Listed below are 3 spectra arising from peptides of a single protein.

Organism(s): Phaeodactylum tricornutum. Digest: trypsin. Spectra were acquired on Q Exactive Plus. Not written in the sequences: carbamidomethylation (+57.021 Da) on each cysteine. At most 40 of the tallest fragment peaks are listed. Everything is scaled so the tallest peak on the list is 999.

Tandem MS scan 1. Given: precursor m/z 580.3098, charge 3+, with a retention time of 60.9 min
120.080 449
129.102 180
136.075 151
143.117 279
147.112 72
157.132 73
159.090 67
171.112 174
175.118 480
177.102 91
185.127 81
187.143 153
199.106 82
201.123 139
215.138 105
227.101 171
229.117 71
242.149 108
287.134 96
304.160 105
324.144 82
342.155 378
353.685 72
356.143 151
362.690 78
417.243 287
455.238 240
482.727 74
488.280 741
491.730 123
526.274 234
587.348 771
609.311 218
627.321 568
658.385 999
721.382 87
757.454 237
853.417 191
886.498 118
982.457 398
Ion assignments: 175.118 y(1) | 304.160 y(2) | 417.243 y(3) | 488.280 y(4) | 587.348 y(5) | 658.385 y(6) | 757.454 y(7) | 886.498 y(8) | 342.155 b(3) | 455.238 b(4) | 526.274 b(5) | 627.321 b(6) | 362.690 b(7)++ | 853.417 b(8) | 982.457 b(9) | 491.730 b(9)++ | 287.134 y(2)-NH3 | 324.144 b(3)-H2O | 609.311 b(6)-H2O | 353.685 b(7)-H2O++ | 482.727 b(9)-H2O++ | 177.102 a(2) | 143.117 int(VA-CO) | 157.132 int(IA-CO) | 171.112 int(VA) | 185.127 int(IA) | 199.106 int(TP) | 201.123 int(EV-CO) | 227.101 int(PE) | 229.117 int(EV) | 242.149 int(AVA) | 356.143 int(PEE) | 120.080 F immonium
Suggested sequence: GFHIATPEEVAVALER
P(correct): 0.99

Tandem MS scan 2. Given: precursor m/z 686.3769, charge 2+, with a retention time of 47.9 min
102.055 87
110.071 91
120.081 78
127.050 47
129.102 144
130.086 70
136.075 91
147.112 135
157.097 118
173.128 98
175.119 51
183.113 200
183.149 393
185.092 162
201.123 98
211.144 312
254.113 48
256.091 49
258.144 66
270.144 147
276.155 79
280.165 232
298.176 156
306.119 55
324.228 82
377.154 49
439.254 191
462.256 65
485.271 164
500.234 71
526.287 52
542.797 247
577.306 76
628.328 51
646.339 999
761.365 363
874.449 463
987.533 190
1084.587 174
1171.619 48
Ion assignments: 147.112 y(1) | 276.155 y(2) | 462.256 y(4) | 646.339 y(6) | 761.365 y(7) | 874.449 y(8) | 987.533 y(9) | 1084.587 y(10) | 542.797 y(10)++ | 1171.619 y(11) | 201.123 b(2) | 129.102 y(1)-H2O | 130.086 y(1)-NH3 | 258.144 y(2)-H2O | 628.328 y(6)-H2O | 577.306 y(11)-H2O++ | 183.113 b(2)-H2O | 270.144 b(3)-H2O | 173.128 a(2) | 157.097 int(SP-CO) | 183.149 int(PL-CO) | 185.092 int(SP) | 211.144 int(PL) | 280.165 int(SPL-H2O) | 298.176 int(SPL) | 324.228 int(PLL) | 439.254 int(PLLD) | 500.234 int(PSSVE) | 102.055 E immonium
Suggested sequence: LSSPLLDPSSVEK
P(correct): 0.90

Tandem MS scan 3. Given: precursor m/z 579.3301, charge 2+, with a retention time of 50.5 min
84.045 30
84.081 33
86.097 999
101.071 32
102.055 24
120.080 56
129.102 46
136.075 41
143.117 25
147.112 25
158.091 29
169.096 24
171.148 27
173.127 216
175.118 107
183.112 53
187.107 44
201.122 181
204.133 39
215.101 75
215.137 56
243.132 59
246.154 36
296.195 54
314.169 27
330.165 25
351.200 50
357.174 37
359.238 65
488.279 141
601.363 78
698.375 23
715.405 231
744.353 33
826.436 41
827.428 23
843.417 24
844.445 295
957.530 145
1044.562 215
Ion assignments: 175.118 y(1) | 246.154 y(2) | 359.238 y(3) | 488.279 y(4) | 601.363 y(5) | 715.405 y(6) | 844.445 y(7) | 957.530 y(8) | 1044.562 y(9) | 201.122 b(2) | 158.091 y(1)-NH3 | 698.375 y(6)-NH3 | 826.436 y(7)-H2O | 827.428 y(7)-NH3 | 183.112 b(2)-H2O | 296.195 b(3)-H2O | 173.127 a(2) | 215.137 int(IE-CO) | 243.132 int(IE) | 314.169 int(ELA) | 330.165 int(SIE) | 357.174 int(IEN) | 84.045 E-H2O immonium | 86.097 L/I immonium | 102.055 E immonium
Suggested sequence: ISIENIELAR
P(correct): 0.99

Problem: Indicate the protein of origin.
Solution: Uncharacterized protein (PTTT1_LOCUS7351, A0A8J9S3F7).

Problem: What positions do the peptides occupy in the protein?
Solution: LSSPLLDPSSVEK (31-43), ISIENIELAR (190-199), GFHIATPEEVAVALER (205-220).

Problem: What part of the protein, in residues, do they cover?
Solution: The peptides cover 39 of the 222 residues, i.e. 18%.